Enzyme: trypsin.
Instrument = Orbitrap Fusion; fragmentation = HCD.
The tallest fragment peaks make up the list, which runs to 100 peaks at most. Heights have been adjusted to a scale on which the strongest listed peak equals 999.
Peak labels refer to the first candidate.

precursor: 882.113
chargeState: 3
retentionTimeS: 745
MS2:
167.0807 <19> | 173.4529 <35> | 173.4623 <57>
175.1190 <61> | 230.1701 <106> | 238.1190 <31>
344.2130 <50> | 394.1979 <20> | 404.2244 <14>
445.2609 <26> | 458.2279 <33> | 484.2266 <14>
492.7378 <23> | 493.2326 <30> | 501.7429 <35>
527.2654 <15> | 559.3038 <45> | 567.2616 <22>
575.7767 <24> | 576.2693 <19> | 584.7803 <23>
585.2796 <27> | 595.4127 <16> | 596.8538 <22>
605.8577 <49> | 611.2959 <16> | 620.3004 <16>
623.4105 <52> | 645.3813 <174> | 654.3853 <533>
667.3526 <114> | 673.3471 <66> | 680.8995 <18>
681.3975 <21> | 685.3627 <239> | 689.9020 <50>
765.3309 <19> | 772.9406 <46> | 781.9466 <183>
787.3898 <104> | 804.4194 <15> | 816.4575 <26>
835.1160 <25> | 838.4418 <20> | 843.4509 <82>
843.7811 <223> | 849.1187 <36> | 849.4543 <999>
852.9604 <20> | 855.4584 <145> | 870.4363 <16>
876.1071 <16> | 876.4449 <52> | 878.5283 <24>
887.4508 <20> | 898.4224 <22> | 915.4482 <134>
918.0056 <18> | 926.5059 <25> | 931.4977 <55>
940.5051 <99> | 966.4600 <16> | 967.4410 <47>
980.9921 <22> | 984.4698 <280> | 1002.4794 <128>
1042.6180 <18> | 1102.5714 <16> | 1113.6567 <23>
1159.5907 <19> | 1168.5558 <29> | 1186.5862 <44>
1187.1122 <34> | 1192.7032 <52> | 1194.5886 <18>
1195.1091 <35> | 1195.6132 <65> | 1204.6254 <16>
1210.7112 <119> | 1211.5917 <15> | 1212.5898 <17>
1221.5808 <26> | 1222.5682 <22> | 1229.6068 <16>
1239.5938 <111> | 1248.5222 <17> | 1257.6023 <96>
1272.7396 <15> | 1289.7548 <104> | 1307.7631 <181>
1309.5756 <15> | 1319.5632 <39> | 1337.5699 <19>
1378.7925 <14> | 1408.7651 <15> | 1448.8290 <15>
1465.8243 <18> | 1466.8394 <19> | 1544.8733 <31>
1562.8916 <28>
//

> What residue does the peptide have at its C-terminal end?
R, arginine.

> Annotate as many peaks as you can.
y1 +R at 175.1190 | y3 +TQ at 404.2244 | y6 +PPS at 685.3627 | y7 +K[TMT6plex] at 1042.6180 | y8 +A at 1113.6567 | y9 +P at 1210.7112 | y9 2+ at 605.8577 | y10 +P at 1307.7631 | y10 2+ at 654.3853 | y11 +A at 1378.7925 | y11 2+ at 689.9020 | y12 +S at 1465.8243 | y13 +P at 1562.8916 | y13 2+ at 781.9466 | b1 +[TMT6plex]-N at 344.2130 | b2 +T at 445.2609 | b3 +N at 559.3038 | b4 +N at 673.3471 | b5 +N at 787.3898 | b6 +Q at 915.4482 | b10 at 1337.5699 | y6-H2O at 667.3526 | y9-H2O at 1192.7032 | y9-H2O 2+ at 596.8538 | y10-H2O at 1289.7548 | y10-H2O 2+ at 645.3813 | y11-H2O 2+ at 680.8995 | y11-NH3 2+ at 681.3975 | y13-H2O at 1544.8733 | y13-H2O 2+ at 772.9406 | y14-H3PO4 2+ at 816.4575 | b6-NH3 at 898.4224 | b7-H3PO4 at 984.4698 | b9-H3PO4 at 1168.5558 | b9-H2O at 1248.5222 | b10-H3PO4 at 1239.5938 | b10-H2O at 1319.5632 | b14-H3PO4 2+ at 931.4977 | a6 at 887.4508 | a10 at 1309.5756 | p-H3PO4 3+ at 849.4543 | p-H2O 3+ at 876.1071 | p-NH3 3+ at 876.4449 | internal-PPAK[TMT6plex] at 623.4105 | whole tag at 230.1701 | y12 isotope at 1466.8394

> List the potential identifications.
1) [TMT6plex]-NTNNNQS[Phospho]PSAPPAK[TMT6plex]PPSTQR [95%]